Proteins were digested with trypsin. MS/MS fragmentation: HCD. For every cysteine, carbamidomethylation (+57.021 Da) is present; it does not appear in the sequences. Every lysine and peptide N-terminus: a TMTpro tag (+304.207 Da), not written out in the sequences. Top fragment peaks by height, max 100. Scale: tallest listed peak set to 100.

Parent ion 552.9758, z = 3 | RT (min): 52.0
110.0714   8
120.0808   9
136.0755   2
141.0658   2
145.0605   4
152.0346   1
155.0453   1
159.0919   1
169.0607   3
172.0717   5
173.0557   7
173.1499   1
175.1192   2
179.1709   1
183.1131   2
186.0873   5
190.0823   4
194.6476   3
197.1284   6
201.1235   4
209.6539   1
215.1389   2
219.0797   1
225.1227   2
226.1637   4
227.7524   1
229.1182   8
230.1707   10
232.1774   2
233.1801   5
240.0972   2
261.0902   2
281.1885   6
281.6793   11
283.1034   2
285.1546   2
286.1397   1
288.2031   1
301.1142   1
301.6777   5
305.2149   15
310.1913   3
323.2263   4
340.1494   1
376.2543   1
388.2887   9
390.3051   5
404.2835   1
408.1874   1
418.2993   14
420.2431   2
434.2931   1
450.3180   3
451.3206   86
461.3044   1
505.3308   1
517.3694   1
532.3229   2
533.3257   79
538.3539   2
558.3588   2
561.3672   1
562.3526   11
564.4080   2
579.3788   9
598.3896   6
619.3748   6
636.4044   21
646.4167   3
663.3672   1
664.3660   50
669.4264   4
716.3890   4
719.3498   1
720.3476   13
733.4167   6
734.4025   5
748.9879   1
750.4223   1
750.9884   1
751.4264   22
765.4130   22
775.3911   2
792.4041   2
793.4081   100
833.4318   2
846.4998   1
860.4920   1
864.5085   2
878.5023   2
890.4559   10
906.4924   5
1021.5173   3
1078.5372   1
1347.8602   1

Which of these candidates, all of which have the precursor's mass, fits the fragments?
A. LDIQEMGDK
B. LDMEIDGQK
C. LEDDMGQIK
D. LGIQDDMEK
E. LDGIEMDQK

B, sequence LDMEIDGQK. How many b and y ions match? 5 for A, 13 for B, 4 for C, 3 for D and 6 for E.

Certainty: very strong, 99%
Peak labels: int(DG-28) (145.0605), int(DG) (173.0557), int(GQ) (186.0873), int(ID-28) (201.1235), y(1)^2 (226.1637), int(ID) (229.1182), int(ME) (261.0902), y(2)-17^2 (281.6793), int(IDG) (286.1397), int(DGQ) (301.1142), whole tag (305.2149), y(3)-17^2 (310.1913), a(1) (390.3051), b(1) (418.2993), y(1)-17 (434.2931), y(1) (451.3206), a(2) (505.3308), b(2) (533.3257), y(2)-18 (561.3672), y(2)-17 (562.3526), y(2) (579.3788), y(3)-17 (619.3748), y(3) (636.4044), b(3) (664.3660), y(4)-18 (733.4167), y(4)-17 (734.4025), y(4) (751.4264), a(4) (765.4130), b(4)-18 (775.3911), b(4) (793.4081), y(5)-18 (846.4998), y(5) (864.5085), a(5) (878.5023), b(5) (906.4924), b(6) (1021.5173), b(7) (1078.5372)